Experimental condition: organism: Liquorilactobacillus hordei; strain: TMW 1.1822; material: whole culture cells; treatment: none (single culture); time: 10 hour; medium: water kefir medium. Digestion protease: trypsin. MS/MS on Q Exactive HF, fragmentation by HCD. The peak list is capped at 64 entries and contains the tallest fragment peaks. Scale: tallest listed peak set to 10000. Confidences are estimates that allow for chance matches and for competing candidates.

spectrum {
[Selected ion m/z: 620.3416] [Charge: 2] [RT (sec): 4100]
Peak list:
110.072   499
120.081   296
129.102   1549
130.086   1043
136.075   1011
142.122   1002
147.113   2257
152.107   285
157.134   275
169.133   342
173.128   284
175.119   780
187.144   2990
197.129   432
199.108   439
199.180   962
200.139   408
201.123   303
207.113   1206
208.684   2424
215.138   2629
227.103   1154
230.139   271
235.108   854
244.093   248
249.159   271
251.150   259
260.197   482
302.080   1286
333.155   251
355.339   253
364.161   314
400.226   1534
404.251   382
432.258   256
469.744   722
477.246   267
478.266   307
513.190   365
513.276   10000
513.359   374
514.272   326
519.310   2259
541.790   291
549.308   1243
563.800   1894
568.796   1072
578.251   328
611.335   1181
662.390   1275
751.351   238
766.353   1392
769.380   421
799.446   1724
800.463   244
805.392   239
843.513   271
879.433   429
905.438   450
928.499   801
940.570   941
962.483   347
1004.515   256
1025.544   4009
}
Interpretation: LTPEHLASMIK
Match confidence: very high
Mods: none; Chemical formula: C55H94N14O16S; Monoisotopic mass: 1238.6693 Da; Mass error: -0.5 ppm; Measured neutral mass: 1238.669 Da
Assignments: 147.113 -> y1, 260.197 -> y2, 478.266 -> y4, 549.308 -> y5, 662.390 -> y6, 799.446 -> y7, 400.226 -> y7++, 928.499 -> y8, 1025.544 -> y9, 513.276 -> y9++, 563.800 -> y10++, 215.138 -> b2, 129.102 -> y1-H2O, 130.086 -> y1-NH3, 197.129 -> b2-H2O, 962.483 -> b9-H2O, 187.144 -> a2, 611.335 -> precursor-H2O++, 199.108 -> internal TP, 227.103 -> internal PE, 251.150 -> internal HL, 364.161 -> internal PEH, 477.246 -> internal PEHL, 110.072 -> imm H